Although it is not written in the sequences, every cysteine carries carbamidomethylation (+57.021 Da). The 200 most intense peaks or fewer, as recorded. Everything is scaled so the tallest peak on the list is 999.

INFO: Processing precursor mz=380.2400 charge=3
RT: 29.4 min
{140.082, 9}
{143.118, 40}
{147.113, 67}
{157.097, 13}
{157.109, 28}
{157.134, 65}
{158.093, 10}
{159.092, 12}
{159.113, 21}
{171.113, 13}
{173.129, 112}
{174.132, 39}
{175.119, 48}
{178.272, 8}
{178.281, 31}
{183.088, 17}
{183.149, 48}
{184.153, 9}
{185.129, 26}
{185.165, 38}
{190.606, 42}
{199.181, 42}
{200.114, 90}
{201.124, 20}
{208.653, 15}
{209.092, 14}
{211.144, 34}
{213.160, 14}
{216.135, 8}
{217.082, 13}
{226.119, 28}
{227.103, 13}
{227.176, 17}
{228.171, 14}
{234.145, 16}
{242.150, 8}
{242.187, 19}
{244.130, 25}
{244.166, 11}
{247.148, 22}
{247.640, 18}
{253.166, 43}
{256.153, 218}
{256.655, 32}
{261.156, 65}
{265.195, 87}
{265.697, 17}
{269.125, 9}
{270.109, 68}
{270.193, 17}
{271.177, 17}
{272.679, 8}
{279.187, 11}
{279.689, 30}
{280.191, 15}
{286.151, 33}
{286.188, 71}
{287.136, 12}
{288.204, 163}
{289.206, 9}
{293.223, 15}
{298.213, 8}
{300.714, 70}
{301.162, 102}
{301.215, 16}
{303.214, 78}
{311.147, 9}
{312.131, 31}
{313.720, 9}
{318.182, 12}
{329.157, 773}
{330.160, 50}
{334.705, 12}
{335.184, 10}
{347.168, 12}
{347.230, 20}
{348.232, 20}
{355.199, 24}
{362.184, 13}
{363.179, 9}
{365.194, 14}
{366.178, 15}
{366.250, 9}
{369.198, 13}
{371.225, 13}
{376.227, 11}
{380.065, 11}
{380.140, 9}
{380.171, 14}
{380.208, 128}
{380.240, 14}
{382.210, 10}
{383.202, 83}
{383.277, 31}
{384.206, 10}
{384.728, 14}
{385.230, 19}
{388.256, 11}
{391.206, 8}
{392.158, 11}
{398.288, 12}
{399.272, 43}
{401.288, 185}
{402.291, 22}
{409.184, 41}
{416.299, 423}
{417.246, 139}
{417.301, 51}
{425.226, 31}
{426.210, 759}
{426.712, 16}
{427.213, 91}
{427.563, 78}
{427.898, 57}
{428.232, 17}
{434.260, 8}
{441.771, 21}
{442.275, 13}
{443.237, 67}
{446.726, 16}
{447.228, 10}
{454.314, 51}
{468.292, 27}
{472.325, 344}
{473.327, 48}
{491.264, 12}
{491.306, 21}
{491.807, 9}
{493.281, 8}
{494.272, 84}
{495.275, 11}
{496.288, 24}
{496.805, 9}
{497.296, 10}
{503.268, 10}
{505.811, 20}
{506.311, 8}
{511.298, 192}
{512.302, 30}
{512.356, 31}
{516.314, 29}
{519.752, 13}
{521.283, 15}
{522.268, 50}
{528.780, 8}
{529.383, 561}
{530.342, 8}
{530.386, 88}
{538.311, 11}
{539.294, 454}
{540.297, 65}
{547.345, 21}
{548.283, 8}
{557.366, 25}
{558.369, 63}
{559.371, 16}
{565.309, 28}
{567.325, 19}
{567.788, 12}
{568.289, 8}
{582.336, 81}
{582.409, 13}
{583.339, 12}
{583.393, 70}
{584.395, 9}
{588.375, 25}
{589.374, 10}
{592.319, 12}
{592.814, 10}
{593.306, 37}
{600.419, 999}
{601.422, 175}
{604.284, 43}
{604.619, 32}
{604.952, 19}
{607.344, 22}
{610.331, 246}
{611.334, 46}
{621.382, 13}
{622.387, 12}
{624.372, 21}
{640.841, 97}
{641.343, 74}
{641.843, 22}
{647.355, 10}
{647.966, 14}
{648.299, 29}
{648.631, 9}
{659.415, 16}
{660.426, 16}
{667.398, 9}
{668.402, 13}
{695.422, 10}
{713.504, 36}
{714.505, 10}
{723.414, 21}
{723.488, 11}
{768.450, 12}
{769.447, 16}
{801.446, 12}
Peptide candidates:
- [+43.0058]-REPIALIRK (prob. 0.90)
PTMs: carbamylation on the N-terminus | Elemental formula: C50H91N17O13 | Backbone bonds with an ion: 8 of 8 | Source protein: Centrosomal protein of 192 kDa (CEP192, Q8TEP8) | Location: 616-624 | Organism: Homo sapiens | Neutral mass: 1137.698 Da | Order not fixed by the main ion series: none
Ion assignments:
y5+: 600.419
b2+: 329.157
b3+: 426.210
y4+: 529.383
b4+: 539.294
y3+: 416.299
b5+: 610.331
a4+: 511.298
y5+ 13C: 601.422
a2+: 301.162
b3+ 13C: 427.213
b1+: 200.114
y4+ 13C: 530.386
y4++: 265.195
a5+: 582.336
y2+: 303.214
y2-NH3+: 286.188
y5++: 300.714
y5-NH3+: 583.393
y1+: 147.113
int. IA-CO: 157.134
b4+ 13C: 540.297
int. ALIR: 454.314
y3+ 13C: 417.301
b2+ 13C: 330.160
b4-NH3+: 522.268
int. PI-CO: 183.149
b5+ 13C: 611.334
y3-NH3+: 399.272
int. LI-CO: 199.181
b3-NH3+: 409.184
b5-NH3+: 593.306
y6+: 713.504
int. PI: 211.144
y4-NH3+: 512.356
b2-NH3+: 312.131
int. LIR: 383.277
a4+ 13C: 512.302
int. IA: 185.129
b6+: 723.414
int. IR: 270.193
int. LI: 227.176
y4++ 13C: 265.697
y5++ 13C: 301.215
b4-H2O+: 521.283
y3++: 208.653
parent+++: 380.240
int. EP-H2O: 209.092
int. EP: 227.103
b5-H2O+: 592.319
y3-H2O+: 398.288
a5+ 13C: 583.339
a6+: 695.422
y6+ 13C: 714.505
b2-H2O+: 311.147
y5-NH3+ 13C: 584.395
int. PI-CO 13C: 184.153
b8++: 496.805
int. IAL: 298.213

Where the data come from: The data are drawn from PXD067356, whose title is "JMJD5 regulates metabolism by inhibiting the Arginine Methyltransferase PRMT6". The study's record names Homo sapiens and Mus musculus. The enzyme used for digestion was trypsin. For these measurements the instrument was Orbitrap Fusion Lumos and fragmentation was done by HCD.